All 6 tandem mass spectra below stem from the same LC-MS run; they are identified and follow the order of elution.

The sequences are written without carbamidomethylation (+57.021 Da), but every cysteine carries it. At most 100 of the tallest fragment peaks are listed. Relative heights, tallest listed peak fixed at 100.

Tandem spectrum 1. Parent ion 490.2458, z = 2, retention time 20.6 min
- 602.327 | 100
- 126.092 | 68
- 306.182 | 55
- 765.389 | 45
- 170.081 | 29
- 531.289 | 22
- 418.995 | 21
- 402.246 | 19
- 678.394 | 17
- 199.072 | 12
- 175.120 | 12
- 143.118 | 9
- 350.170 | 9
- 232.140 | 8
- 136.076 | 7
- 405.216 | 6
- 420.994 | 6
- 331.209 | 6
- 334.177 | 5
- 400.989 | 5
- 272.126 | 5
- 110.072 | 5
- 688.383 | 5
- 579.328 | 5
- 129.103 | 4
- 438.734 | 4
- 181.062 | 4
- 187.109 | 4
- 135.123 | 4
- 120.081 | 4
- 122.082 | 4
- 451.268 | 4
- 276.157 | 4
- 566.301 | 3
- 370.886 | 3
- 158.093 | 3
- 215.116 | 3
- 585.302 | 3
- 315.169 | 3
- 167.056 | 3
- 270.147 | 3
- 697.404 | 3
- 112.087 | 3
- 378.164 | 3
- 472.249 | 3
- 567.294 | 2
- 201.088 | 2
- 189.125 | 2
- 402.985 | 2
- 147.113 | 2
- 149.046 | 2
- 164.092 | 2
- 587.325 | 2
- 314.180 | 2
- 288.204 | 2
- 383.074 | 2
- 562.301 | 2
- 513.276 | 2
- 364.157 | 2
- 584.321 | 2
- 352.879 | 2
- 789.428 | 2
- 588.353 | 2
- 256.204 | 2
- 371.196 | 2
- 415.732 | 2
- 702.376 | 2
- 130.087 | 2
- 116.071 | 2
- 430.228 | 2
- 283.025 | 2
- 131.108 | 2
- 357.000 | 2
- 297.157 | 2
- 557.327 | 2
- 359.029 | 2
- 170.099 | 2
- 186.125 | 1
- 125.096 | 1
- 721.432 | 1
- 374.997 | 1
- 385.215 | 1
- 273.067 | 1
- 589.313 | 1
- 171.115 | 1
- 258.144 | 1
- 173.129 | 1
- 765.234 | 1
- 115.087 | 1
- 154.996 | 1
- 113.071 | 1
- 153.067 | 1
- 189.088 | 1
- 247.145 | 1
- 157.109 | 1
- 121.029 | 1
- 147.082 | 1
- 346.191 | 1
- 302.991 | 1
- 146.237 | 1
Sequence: K(mal)YAEAVGR
Confidence: secure, 99%
Molecular formula: C42H66N12O15; Precursor mass error: -0.0 ppm; Protein: Phosphoglycerate kinase 1 (Pgk1, P09411); Observed mass: 978.477 Da
Fragment ions: 112.087 = imm. R-NH3, 136.076 = imm. Y, 157.109 = y(1)-H2O, 158.093 = y(1)-NH3, 175.120 = y(1), 187.109 = a(1), 215.116 = y(2)-NH3, 232.140 = y(2), 272.126 = internal AEA, 314.180 = y(3)-NH3, 331.209 = y(3), 350.170 = a(2), 371.196 = internal AEAV, 378.164 = b(2), 385.215 = y(4)-NH3, 402.246 = y(4), 513.276 = y(5)-H2O, 531.289 = y(5), 584.321 = y(6)-H2O, 585.302 = y(6)-NH3, 602.327 = y(6), 765.389 = y(7)

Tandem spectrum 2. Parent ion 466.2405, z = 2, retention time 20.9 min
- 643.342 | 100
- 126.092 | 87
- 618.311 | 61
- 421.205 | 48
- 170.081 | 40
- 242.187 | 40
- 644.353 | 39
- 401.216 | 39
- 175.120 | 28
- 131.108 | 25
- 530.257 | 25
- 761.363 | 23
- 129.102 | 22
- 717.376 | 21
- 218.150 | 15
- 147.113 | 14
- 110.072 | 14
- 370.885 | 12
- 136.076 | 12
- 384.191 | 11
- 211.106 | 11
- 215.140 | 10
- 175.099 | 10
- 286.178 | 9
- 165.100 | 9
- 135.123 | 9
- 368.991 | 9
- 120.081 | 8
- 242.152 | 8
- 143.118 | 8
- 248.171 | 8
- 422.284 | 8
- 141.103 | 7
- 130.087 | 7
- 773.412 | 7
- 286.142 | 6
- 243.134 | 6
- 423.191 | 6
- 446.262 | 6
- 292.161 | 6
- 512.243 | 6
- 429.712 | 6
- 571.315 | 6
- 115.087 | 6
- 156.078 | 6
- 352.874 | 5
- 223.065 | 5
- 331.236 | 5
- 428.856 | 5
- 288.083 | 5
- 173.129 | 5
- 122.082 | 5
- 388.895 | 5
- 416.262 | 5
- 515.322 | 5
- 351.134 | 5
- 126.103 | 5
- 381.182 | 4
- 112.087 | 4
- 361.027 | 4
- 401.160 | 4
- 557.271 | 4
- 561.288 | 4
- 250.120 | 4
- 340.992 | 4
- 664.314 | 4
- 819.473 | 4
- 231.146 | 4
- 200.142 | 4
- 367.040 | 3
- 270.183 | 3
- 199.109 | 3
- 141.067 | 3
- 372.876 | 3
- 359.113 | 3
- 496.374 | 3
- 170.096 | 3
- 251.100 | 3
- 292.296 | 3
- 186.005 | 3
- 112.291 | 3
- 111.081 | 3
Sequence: K(mal)VGDDIAK
Confidence: probable, 90%
Molecular formula: C39H66N10O16; Precursor mass error: +0.7 ppm; Protein: Large ribosomal subunit protein uL11 (Rpl12, P35979); Observed mass: 930.466 Da
Fragment ions: 129.102 = y(1)-H2O, 130.087 = y(1)-NH3, 147.113 = y(1), 200.142 = y(2)-H2O, 218.150 = y(2), 286.178 = a(2), 331.236 = y(3), 446.262 = y(4), 561.288 = y(5), 618.311 = y(6), 717.376 = y(7)

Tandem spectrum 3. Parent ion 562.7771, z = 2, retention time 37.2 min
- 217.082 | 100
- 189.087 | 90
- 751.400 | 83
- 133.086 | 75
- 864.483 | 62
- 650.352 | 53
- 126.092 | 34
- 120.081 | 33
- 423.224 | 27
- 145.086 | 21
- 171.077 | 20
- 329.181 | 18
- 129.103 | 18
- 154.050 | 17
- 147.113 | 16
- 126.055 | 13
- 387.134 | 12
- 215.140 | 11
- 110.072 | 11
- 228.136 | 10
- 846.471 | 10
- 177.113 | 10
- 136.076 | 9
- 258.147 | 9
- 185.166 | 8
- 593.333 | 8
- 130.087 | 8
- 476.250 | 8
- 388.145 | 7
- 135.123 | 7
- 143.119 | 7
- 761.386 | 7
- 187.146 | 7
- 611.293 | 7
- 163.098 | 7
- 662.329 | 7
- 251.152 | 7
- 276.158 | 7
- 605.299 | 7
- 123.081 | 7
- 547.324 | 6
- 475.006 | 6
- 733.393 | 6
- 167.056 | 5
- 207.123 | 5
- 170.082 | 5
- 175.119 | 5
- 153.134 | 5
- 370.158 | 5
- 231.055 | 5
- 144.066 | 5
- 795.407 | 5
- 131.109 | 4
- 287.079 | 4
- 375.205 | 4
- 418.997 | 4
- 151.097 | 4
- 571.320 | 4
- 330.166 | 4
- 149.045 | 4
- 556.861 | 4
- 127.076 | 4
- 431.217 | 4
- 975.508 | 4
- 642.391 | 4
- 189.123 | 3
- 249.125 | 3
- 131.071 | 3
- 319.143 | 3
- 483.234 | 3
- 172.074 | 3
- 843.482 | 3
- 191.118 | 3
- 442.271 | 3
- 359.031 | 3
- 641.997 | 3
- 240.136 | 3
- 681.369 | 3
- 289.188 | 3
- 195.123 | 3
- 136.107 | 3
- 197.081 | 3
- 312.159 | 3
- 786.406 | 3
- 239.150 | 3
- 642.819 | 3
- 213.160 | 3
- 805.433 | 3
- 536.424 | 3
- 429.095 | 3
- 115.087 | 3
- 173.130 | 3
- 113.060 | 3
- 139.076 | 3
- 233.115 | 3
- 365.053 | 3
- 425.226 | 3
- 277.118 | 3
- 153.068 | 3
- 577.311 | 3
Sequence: SELTGK(mal)FEK
Confidence: secure, 98%
Molecular formula: C49H77N11O19; Precursor mass error: -0.1 ppm; Protein: Annexin A5 (Anxa5, P48036); Observed mass: 1123.540 Da
Fragment ions: 120.081 = imm. F, 129.103 = y(1)-H2O, 130.087 = y(1)-NH3, 147.113 = y(1), 189.087 = a(2), 217.082 = b(2), 258.147 = y(2)-H2O, 276.158 = y(2), 312.159 = b(3)-H2O, 330.166 = b(3), 423.224 = y(3), 431.217 = b(4)

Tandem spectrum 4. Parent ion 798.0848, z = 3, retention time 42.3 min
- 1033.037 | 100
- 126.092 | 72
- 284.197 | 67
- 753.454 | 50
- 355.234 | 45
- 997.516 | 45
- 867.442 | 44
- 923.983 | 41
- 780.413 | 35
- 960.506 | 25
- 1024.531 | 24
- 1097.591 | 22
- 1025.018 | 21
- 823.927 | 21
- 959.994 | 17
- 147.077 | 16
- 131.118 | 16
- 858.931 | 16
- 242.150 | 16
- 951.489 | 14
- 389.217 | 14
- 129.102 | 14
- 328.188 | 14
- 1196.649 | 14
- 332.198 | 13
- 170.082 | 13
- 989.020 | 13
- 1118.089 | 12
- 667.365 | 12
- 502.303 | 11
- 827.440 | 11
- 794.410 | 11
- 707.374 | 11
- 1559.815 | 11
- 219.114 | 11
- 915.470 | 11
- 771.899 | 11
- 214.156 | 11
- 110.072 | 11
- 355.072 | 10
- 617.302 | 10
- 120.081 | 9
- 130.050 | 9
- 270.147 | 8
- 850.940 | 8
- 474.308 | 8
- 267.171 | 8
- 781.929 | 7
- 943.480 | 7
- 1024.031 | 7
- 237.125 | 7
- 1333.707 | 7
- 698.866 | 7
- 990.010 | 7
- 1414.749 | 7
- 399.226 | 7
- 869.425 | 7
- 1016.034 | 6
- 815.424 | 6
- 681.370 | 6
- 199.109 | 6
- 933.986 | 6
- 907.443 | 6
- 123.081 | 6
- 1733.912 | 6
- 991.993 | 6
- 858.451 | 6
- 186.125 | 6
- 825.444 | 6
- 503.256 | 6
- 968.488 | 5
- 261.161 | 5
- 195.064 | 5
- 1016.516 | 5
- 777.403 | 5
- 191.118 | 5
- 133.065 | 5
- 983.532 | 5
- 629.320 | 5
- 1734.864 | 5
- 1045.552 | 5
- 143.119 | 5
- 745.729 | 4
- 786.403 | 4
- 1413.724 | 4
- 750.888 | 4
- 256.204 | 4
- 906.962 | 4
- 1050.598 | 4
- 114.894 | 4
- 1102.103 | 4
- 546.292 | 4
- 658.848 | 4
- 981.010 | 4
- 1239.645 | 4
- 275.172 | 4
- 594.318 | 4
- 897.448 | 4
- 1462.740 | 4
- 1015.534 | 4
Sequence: IK(mal)AFLSSPEHVNRPINGNGKQ
Confidence: secure, 99%
Molecular formula: C104H166N32O33; Precursor mass error: +1.3 ppm; Observed mass: 2391.233 Da
Fragment ions: 110.072 = imm. H, 120.081 = imm. F, 130.050 = y(1)-NH3, 147.077 = y(1), 186.125 = internal GK, 191.118 = internal AF-CO, 219.114 = internal AF, 261.161 = internal FL, 275.172 = y(2), 328.188 = b(2), 332.198 = y(3), 399.226 = b(3), 503.256 = y(5), 546.292 = b(4), 617.302 = y(6), 658.848 = y(12)-NH3²⁺, 667.365 = y(12)²⁺, 771.899 = y(14)-NH3²⁺, 780.413 = y(14)²⁺, 815.424 = b(7)-H2O, 823.927 = y(15)²⁺, 827.440 = y(8), 858.931 = y(16)-NH3²⁺, 867.442 = y(16)²⁺, 915.470 = y(17)-NH3²⁺, 923.983 = y(17)²⁺, 983.532 = y(9), 989.020 = y(18)-NH3²⁺, 997.516 = y(18)²⁺, 1024.031 = y(19)-H2O²⁺, 1024.531 = y(19)-NH3²⁺, 1033.037 = y(19)²⁺, 1097.591 = y(10), 1196.649 = y(11), 1333.707 = y(12), 1462.740 = y(13), 1559.815 = y(14)

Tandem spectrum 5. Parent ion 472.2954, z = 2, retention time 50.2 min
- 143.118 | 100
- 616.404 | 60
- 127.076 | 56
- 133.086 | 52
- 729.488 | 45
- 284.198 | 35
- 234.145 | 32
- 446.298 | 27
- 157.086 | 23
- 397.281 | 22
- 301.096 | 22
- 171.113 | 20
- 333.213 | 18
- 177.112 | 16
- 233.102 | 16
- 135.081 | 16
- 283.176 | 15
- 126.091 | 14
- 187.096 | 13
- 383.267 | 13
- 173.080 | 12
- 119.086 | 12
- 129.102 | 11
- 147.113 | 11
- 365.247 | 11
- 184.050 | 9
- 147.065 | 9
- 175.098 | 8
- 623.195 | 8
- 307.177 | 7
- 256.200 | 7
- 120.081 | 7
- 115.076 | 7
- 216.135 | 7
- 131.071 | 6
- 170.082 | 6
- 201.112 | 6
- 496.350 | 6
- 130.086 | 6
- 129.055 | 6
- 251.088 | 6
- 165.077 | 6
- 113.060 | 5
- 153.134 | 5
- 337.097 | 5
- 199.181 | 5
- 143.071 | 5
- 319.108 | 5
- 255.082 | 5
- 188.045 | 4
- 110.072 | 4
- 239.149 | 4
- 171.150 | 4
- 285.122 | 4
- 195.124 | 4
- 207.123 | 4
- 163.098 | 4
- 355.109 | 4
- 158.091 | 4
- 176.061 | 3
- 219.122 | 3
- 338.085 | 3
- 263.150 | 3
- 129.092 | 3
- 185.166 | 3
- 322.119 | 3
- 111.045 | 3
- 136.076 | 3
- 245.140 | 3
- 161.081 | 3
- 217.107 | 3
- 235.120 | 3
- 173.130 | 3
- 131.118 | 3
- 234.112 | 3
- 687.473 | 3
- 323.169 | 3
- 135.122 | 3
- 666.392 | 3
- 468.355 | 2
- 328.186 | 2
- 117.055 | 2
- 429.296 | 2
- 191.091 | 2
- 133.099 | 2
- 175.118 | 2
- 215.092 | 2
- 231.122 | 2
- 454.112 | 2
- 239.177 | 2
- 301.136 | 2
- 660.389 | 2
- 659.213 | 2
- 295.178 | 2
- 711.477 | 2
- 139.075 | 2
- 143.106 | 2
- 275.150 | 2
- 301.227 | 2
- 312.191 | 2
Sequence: GLIK(mal)LVSK
Confidence: secure, 99%
Molecular formula: C43H78N10O13; Precursor mass error: +1.3 ppm; Protein: Small ribosomal subunit protein eS25 (Rps25, P62852); Observed mass: 942.576 Da
Fragment ions: 129.102 = y(1)-H2O, 130.086 = y(1)-NH3, 143.118 = a(2), 147.113 = y(1), 171.113 = b(2), 216.135 = y(2)-H2O, 234.145 = y(2), 256.200 = a(3), 284.198 = b(3), 333.213 = y(3), 446.298 = y(4), 660.389 = y(5)

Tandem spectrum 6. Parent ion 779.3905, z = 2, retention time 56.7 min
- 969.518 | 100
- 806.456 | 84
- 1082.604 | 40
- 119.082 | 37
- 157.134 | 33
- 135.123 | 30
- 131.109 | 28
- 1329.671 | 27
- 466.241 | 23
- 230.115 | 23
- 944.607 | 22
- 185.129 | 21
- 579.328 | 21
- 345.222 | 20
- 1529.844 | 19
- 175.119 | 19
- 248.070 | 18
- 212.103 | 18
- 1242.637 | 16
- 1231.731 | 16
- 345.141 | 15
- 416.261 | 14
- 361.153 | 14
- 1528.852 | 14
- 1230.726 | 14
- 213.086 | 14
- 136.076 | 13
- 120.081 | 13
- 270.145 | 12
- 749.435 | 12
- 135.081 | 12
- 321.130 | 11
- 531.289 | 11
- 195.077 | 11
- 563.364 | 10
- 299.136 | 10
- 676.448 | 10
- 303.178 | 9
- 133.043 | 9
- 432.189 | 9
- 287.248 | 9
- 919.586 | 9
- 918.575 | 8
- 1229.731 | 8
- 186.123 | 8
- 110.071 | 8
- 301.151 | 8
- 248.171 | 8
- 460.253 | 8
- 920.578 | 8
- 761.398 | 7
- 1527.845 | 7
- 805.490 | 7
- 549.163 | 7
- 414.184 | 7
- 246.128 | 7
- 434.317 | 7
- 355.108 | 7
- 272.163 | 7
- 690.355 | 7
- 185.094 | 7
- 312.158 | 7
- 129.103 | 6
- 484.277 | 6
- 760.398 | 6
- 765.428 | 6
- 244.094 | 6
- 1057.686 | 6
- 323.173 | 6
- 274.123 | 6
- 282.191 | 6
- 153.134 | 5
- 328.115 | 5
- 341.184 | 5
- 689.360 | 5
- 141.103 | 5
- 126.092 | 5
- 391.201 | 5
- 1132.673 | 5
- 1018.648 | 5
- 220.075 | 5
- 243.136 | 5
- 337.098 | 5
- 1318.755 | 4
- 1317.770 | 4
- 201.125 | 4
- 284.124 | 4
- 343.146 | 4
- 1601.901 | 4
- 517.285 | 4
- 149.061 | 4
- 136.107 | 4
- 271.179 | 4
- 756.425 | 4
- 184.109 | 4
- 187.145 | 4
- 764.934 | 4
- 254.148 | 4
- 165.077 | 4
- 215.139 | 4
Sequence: ALSCLYGK(mal)IYQR
Confidence: probable, 90%
Molecular formula: C69H108N18O21S; Precursor mass error: +0.5 ppm; Protein: Kynurenine--oxoglutarate transaminase 3 (Kyat3, Q71RI9); Observed mass: 1556.766 Da
Fragment ions: 133.043 = imm. C(cam), 136.076 = imm. Y, 157.134 = a(2), 175.119 = y(1), 185.129 = b(2), 254.148 = b(3)-H2O, 272.163 = b(3), 303.178 = y(2), 414.184 = b(4)-H2O, 432.189 = b(4), 466.241 = y(3), 579.328 = y(4)

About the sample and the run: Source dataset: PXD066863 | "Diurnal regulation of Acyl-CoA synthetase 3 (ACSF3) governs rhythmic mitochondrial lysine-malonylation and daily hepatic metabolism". This one is from Mus musculus. The study asks how the mitochondrial enzyme ACSF3 drives daily rhythms of protein lysine malonylation and hepatic metabolism. Livers from control shRNA and Acsf3 knockdown mice were collected around the clock, spiked with a common heavy SILAC liver reference, and malonylated peptides were enriched and quantified. Sample conditions: material: liver; genotype: Acsf3 knockdown (sh-Acsf3); time: 21 hour; extract: anti-malonyl-lysine antibody enrichment; spike-in: heavy SILAC liver reference mix. For digestion, trypsin was used. Instrument: Orbitrap Exploris 480; fragmentation: HCD.